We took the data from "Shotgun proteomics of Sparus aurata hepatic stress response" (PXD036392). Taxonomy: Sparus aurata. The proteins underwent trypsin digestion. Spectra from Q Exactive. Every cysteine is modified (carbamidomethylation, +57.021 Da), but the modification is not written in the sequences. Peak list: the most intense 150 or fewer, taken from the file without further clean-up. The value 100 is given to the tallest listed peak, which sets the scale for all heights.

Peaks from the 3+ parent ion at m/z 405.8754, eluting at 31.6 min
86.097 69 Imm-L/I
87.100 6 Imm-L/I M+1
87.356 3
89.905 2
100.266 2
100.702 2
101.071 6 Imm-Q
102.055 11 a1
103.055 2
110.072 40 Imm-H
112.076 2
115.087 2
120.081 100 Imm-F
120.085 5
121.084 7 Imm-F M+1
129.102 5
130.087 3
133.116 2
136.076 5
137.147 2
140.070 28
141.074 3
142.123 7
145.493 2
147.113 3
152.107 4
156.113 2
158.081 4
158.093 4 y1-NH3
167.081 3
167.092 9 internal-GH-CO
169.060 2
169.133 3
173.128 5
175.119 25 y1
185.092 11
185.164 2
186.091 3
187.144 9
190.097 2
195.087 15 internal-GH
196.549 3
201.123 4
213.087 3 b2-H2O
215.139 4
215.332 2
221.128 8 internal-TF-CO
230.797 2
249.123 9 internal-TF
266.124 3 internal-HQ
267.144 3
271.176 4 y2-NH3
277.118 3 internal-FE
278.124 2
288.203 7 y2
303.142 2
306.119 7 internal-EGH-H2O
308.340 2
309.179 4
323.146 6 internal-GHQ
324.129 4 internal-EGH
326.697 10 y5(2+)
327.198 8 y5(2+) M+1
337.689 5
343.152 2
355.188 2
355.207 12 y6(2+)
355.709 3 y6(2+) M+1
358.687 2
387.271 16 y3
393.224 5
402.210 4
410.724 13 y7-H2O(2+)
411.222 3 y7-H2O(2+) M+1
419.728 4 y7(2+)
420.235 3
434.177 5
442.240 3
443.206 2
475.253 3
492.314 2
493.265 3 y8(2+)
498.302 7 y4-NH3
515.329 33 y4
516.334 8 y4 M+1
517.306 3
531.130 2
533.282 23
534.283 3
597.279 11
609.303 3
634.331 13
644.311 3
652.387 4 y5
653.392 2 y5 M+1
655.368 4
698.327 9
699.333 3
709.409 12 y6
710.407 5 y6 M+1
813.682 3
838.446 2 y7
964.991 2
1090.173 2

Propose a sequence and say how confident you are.
ETFEGHQVLR
Certainty: almost certain, 99%